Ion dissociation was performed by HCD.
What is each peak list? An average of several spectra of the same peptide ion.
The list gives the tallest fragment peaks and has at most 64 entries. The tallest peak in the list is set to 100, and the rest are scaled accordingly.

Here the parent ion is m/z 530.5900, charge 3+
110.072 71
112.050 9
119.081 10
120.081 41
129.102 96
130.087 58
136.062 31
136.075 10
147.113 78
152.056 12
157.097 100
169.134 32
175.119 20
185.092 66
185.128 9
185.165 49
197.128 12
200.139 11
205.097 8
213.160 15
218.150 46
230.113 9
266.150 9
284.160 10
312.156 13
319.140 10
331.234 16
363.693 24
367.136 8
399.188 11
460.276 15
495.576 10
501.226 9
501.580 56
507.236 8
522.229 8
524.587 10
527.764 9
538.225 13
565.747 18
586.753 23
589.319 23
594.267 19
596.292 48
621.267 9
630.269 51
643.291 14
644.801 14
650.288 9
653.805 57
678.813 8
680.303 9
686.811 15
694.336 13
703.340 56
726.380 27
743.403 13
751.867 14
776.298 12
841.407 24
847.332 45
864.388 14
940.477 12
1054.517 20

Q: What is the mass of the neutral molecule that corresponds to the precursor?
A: It comes to 1588.748 Da, via (m/z − 1.00728) × 3.

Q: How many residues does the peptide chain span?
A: Residues: 14.

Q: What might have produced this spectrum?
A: SPVN[Deamidated]HNVDHEEIAK - 98%

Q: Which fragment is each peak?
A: 157.10 (a2) | 129.10 (y1-H2O) | 147.11 (y1) | 110.07 (Imm-H) | 185.09 (b2) | 130.09 (y1-NH3) | 653.81 (y11^2+) | 501.58 (y13^3+) | 703.34 (y12^2+) | 630.27 (b11^2+) | 596.29 (y10^2+) | 218.15 (y2) | 169.13 (int(PV-CO)) | 726.38 (y6) | 841.41 (y7) | 363.69 (y6^2+) | 589.32 (y5) | 1054.52 (y9) | 565.75 (b10^2+) | 331.23 (y3) | 460.28 (y4) | 686.81 (b12^2+) | 751.87 (y13^2+) | 864.39 (b8) | 644.80 (y11-H2O^2+) | 694.34 (y12-H2O^2+) | 312.16 (int(PVN[Deamidated])) | 197.13 (int(PV)) | 940.48 (y8) | 399.19 (b4) | 200.14 (y2-H2O) | 284.16 (b3) | 524.59 (precursor-H2O^3+) | 266.15 (b3-H2O) | 621.27 (b11-H2O^2+) | 501.23 (b9^2+) | 527.76 (y9^2+) | 185.13 (int(IA)) | 650.29 (b6) | 367.14 (int(N[Deamidated]HN))